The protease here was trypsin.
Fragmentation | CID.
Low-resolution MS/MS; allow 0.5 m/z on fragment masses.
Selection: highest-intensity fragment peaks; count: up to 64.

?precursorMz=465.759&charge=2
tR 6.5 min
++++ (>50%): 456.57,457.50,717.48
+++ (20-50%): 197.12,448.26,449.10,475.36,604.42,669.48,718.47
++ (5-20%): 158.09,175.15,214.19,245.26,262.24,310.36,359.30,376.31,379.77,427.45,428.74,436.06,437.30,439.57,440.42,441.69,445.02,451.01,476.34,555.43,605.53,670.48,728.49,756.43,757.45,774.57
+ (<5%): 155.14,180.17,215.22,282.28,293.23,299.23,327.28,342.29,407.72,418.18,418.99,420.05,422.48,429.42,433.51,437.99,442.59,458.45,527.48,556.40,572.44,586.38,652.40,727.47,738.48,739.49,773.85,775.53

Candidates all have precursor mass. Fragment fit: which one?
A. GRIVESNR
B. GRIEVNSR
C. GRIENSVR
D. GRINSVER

B. The b and y ion matches total 10 for A, 14 for B, 10 for C and 10 for D.

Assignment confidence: 99%
Explained peaks: 175.15 y1 | 262.24 y2 | 376.31 y3 | 475.36 y4 | 604.42 y5 | 717.48 y6 | 214.19 b2 | 327.28 b3 | 555.43 b5 | 669.48 b6 | 756.43 b7 | 245.26 y2-NH3 | 586.38 y5-H2O | 197.12 b2-NH3 | 310.36 b3-NH3 | 652.40 b6-NH3 | 738.48 b7-H2O | 299.23 a3 | 728.49 a7 | 456.57 parent-H2O++ | 476.34 y4 isotope | 556.40 b5 isotope | 605.53 y5 isotope | 670.48 b6 isotope | 718.47 y6 isotope | 757.45 b7 isotope